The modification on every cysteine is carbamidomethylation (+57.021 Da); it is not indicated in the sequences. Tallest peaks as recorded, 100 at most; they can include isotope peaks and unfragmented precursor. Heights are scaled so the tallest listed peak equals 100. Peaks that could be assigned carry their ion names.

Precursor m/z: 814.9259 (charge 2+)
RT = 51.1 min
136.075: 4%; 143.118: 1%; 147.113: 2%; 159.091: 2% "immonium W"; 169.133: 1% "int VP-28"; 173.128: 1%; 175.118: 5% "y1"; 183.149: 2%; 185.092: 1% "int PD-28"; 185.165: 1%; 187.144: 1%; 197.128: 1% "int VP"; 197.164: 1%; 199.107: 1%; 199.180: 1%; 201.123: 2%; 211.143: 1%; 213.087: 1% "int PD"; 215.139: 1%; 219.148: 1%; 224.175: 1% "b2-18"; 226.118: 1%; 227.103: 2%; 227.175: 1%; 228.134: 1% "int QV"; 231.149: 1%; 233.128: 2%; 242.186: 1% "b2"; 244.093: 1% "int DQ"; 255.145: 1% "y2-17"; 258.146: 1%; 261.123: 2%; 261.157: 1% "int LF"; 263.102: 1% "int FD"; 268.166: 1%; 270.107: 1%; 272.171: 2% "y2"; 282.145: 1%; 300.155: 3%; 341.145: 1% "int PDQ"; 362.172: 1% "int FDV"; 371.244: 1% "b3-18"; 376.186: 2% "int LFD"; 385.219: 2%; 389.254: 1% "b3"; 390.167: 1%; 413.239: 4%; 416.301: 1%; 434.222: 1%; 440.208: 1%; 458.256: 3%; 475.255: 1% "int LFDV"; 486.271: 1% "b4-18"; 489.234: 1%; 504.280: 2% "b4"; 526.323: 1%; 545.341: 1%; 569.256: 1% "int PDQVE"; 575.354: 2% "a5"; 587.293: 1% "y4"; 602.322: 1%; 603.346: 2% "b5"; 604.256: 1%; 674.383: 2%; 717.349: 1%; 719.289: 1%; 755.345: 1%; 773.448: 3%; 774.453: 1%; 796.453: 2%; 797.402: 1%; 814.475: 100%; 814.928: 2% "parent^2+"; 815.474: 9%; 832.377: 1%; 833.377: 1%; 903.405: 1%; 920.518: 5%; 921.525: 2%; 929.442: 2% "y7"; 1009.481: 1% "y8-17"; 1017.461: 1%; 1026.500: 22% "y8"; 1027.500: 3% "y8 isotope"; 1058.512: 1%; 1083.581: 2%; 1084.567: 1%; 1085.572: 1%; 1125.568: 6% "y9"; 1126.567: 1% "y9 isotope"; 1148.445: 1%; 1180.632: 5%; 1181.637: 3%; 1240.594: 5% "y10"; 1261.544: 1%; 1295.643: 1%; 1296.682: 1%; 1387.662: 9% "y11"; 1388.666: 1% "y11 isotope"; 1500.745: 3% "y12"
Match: KLFDVPDQVEWPR
Assignment confidence: confident, 99%
Modified residues: none | Chemical formula: C76H113N19O21 | Precursor mass error: +0.9 ppm | Explained intensity: 31% | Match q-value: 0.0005 | Order taken from the database: D7-V9, E10-W11

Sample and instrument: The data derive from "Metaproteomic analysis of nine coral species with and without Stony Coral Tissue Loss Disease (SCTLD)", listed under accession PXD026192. Experimental condition: organism: Meandrina meandrites; material: coral nubbin (tissue with skeleton). Peptides were generated by digestion with trypsin. The mass spectrometer used for acquisition was Orbitrap Fusion Lumos.